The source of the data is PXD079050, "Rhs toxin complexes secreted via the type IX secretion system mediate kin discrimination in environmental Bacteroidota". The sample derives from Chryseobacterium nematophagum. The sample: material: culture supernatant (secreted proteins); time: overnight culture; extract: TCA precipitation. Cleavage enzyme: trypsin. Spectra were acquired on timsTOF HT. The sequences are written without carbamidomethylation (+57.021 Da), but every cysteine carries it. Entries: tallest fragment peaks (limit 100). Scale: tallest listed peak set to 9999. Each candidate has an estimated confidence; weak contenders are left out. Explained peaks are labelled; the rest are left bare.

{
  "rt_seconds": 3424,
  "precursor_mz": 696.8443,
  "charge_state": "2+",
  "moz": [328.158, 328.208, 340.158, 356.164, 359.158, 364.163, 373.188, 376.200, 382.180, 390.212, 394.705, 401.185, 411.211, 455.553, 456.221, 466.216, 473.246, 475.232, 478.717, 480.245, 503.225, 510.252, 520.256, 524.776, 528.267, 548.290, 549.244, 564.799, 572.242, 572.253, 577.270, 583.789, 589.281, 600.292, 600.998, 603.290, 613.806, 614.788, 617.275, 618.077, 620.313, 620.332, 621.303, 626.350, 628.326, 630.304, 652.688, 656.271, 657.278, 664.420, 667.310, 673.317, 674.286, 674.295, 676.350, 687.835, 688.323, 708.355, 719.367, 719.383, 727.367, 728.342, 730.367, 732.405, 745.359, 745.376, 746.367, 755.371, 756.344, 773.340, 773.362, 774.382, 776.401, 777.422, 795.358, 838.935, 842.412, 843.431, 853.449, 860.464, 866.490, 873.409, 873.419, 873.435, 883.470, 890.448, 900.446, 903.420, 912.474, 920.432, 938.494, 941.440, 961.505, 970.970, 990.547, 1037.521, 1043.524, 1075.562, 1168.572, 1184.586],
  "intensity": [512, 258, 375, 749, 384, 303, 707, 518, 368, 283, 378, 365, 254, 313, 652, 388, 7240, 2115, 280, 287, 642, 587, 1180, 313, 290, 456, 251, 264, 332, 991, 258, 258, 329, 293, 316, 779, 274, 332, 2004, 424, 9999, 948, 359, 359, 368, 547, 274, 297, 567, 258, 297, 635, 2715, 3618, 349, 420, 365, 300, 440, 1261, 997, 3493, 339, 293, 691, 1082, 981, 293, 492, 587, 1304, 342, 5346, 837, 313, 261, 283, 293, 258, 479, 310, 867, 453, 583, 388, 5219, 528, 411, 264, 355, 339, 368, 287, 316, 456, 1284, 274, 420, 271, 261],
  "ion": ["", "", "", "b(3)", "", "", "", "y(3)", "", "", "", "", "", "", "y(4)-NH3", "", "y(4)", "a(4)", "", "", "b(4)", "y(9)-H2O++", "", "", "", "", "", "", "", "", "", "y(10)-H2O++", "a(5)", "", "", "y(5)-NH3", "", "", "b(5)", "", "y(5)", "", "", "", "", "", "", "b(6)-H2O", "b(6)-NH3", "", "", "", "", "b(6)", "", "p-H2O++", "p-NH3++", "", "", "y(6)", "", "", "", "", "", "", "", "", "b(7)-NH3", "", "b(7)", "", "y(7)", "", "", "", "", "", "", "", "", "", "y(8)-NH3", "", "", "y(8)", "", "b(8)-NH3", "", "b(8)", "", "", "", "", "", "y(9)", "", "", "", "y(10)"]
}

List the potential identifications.
[-17.0265]-QPFFNGVFPSNR
Chance of being right: 0.99

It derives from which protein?
TonB-dependent receptor (D1632_03275, A0A3M7LE47), residues 583 to 594 (not unique: other genes encoding it, 1).

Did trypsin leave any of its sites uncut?
No missed cleavages.

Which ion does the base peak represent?
The ion observed at m/z 620.313 is y(5). It represents the last 5 residues (FPSNR), charge 1+.